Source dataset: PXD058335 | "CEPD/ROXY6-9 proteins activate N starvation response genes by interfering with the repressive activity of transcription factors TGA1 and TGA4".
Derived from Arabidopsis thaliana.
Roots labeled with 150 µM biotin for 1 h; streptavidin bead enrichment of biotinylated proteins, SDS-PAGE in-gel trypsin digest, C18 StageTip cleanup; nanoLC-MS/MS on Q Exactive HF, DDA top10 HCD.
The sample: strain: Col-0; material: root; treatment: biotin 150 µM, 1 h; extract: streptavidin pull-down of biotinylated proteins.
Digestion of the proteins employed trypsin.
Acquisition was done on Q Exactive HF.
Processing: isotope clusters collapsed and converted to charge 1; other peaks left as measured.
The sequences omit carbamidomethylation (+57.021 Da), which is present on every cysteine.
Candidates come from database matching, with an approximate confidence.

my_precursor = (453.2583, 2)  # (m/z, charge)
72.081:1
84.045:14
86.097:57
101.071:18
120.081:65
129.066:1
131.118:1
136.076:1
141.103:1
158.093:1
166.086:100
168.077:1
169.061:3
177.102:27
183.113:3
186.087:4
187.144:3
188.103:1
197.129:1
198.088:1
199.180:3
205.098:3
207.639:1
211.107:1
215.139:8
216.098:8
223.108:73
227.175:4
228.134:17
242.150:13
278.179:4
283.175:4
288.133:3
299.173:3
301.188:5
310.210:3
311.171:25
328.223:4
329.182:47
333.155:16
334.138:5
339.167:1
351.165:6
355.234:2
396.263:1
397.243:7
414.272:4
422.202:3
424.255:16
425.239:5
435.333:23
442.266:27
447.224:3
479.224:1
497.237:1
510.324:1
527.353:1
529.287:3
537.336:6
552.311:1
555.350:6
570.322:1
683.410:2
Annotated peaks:
84.045  Q-NH3 immonium
86.097  L/I immonium
101.071  Q immonium
120.081  F immonium
158.093  int QG-CO
166.086  y(1)
186.087  int QG
187.144  int TL-CO
188.103  int NT-CO
197.129  int TL-H2O
198.088  int NT-H2O
199.180  int LL-CO
205.098  y(2)-H2O
211.107  b(2)-NH3
215.139  int TL
216.098  int NT
223.108  y(2)
227.175  int LL
228.134  b(2)
242.150  int LQ
299.173  int LQG
301.188  a(3)
310.210  int TLL-H2O
311.171  b(3)-H2O
328.223  int TLL
329.182  b(3)
333.155  y(3)-H2O
334.138  y(3)-NH3
351.165  y(3)
355.234  int LLQ
414.272  a(4)
424.255  b(4)-H2O
425.239  b(4)-NH3
442.266  b(4)
447.224  y(4)-NH3
527.353  a(5)
537.336  b(5)-H2O
555.350  b(5)
683.410  b(6)
Shortlist:
#1 INTLLQGF (almost certain)
Modifications: none; Molecular formula: C42H68N10O12; Calculated monoisotopic mass: 904.5018 Da; Precursor mass error: +0.3 ppm; Explained intensity: 86%; Bonds covered: 6 of 7; From protein: Phenylalanine ammonia-lyase 1 (PAL1, P35510); Protein positions: 173-180; Species: Arabidopsis thaliana; Measured neutral mass: 904.502 Da; Peptide ends: one end was not made by the enzyme; Residues whose order the peaks leave open: I1-N2